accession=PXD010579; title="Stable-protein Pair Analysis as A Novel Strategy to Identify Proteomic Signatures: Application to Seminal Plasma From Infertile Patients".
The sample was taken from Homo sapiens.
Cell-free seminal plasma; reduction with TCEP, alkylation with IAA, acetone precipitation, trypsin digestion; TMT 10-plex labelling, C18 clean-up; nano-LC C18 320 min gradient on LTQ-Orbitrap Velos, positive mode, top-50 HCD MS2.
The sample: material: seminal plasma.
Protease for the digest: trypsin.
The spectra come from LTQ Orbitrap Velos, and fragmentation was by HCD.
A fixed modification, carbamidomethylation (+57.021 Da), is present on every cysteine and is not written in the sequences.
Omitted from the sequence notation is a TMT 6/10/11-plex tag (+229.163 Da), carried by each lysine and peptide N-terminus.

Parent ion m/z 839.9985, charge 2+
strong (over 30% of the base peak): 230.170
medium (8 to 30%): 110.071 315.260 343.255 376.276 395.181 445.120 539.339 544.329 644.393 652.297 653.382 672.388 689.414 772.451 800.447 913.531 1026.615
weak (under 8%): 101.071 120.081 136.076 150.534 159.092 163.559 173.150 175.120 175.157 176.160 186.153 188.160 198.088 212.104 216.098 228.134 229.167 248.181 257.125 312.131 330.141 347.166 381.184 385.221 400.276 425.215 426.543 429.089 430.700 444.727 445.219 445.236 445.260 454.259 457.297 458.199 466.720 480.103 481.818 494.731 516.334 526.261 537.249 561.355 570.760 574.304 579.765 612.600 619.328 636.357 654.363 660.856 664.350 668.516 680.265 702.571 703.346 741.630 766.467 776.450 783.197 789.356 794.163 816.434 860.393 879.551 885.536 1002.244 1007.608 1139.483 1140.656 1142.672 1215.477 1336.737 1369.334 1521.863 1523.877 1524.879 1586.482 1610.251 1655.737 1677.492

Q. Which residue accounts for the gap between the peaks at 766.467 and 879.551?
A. A difference of 113.084 is observed; it matches leucine or isoleucine (L/I), residue mass 113.084.

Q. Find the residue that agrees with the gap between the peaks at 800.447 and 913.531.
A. Delta = 113.084; match: leucine or isoleucine (L/I) (residue mass 113.084).

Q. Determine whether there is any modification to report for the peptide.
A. No reportable modification.

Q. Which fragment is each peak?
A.
  101.071 imm(Q)
  136.076 imm(Y)
  230.170 cleaved tag
  315.260 a1
  330.141 internal GGSQ
  343.255 b1
  376.276 y1
  400.276 b2
  457.297 b3
  516.334 a4
  539.339 y2
  544.329 b4
  636.357 y3-NH3
  644.393 a5
  653.382 y3
  672.388 b5
  766.467 y4
  772.451 a6
  800.447 b6
  879.551 y5
  885.536 a7
  913.531 b7
  1007.608 y6
  1026.615 b8
  1140.656 b9
  1336.737 y10

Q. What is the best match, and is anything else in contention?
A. LGGSQQLLNYK (99%)

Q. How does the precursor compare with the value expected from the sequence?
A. Theoretical m/z 839.9983; mass error +0.3 ppm.

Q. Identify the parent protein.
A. Semenogelin-2 (SEMG2, Q02383), residues 100 to 110.